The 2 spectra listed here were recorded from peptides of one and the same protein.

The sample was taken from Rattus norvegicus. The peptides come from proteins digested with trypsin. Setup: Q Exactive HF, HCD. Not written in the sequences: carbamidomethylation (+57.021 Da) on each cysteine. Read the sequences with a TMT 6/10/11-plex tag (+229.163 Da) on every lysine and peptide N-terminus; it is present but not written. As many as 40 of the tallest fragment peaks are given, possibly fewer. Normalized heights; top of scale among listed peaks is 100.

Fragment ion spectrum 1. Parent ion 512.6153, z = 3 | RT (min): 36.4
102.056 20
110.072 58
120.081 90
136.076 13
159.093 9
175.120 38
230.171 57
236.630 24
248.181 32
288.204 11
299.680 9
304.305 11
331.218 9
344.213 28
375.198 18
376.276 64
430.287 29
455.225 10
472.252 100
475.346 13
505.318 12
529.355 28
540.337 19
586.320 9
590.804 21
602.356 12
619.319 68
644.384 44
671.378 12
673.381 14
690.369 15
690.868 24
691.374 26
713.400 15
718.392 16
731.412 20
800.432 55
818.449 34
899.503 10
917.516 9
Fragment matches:
  175.120 y_1 +R
  375.198 y_3 +AE
  472.252 y_4 +P
  236.630 y_4++
  619.319 y_5 +F
  718.392 y_6 +V
  331.218 b_1 +T
  430.287 b_2 +V
  529.355 b_3 +V
  644.384 b_4 +D
  731.412 b_5 +S
  818.449 b_6 +S
  917.516 b_7 +V
  455.225 y_4-NH3
  713.400 b_5-H2O
  800.432 b_6-H2O
  899.503 b_7-H2O
  102.056 imm E
  120.081 imm F
  230.171 tag ion
ID: TVVDSSVFPAER
Match confidence: very strong

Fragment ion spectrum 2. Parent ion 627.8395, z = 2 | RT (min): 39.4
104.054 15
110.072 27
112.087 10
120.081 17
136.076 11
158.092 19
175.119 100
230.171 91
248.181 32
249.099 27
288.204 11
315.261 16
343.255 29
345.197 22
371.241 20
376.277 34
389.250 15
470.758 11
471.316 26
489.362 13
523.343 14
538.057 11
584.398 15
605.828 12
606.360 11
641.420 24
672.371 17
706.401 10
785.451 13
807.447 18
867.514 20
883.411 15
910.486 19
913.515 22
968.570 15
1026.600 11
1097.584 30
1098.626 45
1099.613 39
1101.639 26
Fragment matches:
  175.119 y_1 +R
  910.486 y_8
  345.197 b_1 +D
  706.401 b_4 +FTL
  807.447 b_5 +T
  158.092 y_1-NH3
  104.054 imm M
  112.087 imm R-NH3
  120.081 imm F
  230.171 tag ion
ID: DFTLTMAAR
Match confidence: very strong
Apparently also in the isolation window: LQLGPETLR, 2+, precursor 628.38. Ions: y_2 288.204, y_3 389.250, b_2 471.316, b_3 584.398, b_4 641.420, y_6 672.371, y_7 785.451, b_6 867.514, y_8 913.515, b_7 968.570

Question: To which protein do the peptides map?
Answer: Olfactomedin-like protein 3 (Olfml3, B0BNI5).

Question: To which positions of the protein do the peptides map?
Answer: DFTLTMAAR (188-196), TVVDSSVFPAER (250-261).

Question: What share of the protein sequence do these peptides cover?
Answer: Of the 406 residues in the protein, the peptides cover 21, or 5%.